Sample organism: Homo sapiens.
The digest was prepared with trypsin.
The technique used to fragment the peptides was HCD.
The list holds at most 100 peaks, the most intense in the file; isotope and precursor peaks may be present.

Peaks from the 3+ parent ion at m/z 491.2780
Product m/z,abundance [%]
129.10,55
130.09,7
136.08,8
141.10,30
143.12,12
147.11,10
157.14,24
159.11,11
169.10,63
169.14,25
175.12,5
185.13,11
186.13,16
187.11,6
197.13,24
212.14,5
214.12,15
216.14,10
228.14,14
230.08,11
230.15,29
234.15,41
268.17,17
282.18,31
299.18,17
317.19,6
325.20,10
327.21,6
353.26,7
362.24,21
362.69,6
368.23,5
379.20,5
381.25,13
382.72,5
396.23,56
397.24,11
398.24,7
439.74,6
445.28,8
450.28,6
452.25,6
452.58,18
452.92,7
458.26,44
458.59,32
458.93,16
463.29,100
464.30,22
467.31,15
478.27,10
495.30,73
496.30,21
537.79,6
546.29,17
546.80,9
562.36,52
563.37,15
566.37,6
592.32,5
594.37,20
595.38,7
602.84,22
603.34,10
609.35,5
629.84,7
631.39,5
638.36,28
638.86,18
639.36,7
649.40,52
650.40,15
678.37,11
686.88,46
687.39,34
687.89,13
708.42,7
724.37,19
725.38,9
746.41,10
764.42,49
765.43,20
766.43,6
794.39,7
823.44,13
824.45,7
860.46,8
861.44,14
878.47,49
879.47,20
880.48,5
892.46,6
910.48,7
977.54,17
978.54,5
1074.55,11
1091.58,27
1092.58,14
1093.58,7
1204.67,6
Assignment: VPAINVNDSVTKSK
Confidence in the match: secure, 99%
Chemical formula: C63H110N18O22
Calculated monoisotopic mass: 1470.8042 Da
Precursor mass error: +5.4 ppm
Share of listed intensity explained: 93%
Bonds covered: 13 of 13
Taxon: Homo sapiens
Measured neutral mass: 1470.812 Da
Peak assignments: y1-H2O at 129.10; y1-NH3 at 130.09; int. PA-CO at 141.10; y1 at 147.11; int. AI-CO at 157.14; int. SV-CO at 159.11; int. PA at 169.10; a2 at 169.14; int. AI at 185.13; int. NV-CO at 186.13; int. SV at 187.11; b2 at 197.13; int. TK-H2O at 212.14; int. NV at 214.12; y2-H2O at 216.14; int. IN at 228.14; int. ND at 230.08; int. TK at 230.15; y2 at 234.15; b3 at 268.17; int. PAI at 282.18; int. AIN at 299.18; int. TKS at 317.19; y6²⁺ at 325.20; int. INV at 327.21; a4 at 353.26; y3 at 362.24; b4 at 381.25; y7²⁺ at 382.72; int. PAIN at 396.23; int. PAIN 13C at 397.24; int. AINV at 398.24; y8²⁺ at 439.74; y4-H2O at 445.28; y13³⁺ at 458.26; y13³⁺ 13C at 458.59; y13³⁺ 13C2 at 458.93; y4 at 463.29; y4 13C at 464.30; a5 at 467.31; b5-NH3 at 478.27; b5 at 495.30; b5 13C at 496.30; y10-NH3²⁺ at 537.79; y10²⁺ at 546.29; y10²⁺ 13C at 546.80; y5 at 562.36; y5 13C at 563.37; a6 at 566.37; b6 at 594.37; b6 13C at 595.38; y11²⁺ at 602.84; y11²⁺ 13C at 603.34; y12-NH3²⁺ at 629.84; y6-H2O at 631.39; y12²⁺ at 638.36; y12²⁺ 13C at 638.86; y12²⁺ 13C2 at 639.36; y6 at 649.40; y6 13C at 650.40; y13-NH3²⁺ at 678.37; y13²⁺ at 686.88; y13²⁺ 13C at 687.39; y13²⁺ 13C2 at 687.89; y7-H2O at 746.41; y7 at 764.42; y7 13C at 765.43; y7 13C2 at 766.43; b8 at 823.44; b8 13C at 824.45; y8-H2O at 860.46; y8-NH3 at 861.44; y8 at 878.47; y8 13C at 879.47; y8 13C2 at 880.48; b9-H2O at 892.46; b9 at 910.48; y9 at 977.54; y9 13C at 978.54; y10-NH3 at 1074.55; y10 at 1091.58; y10 13C at 1092.58; y10 13C2 at 1093.58; y11 at 1204.67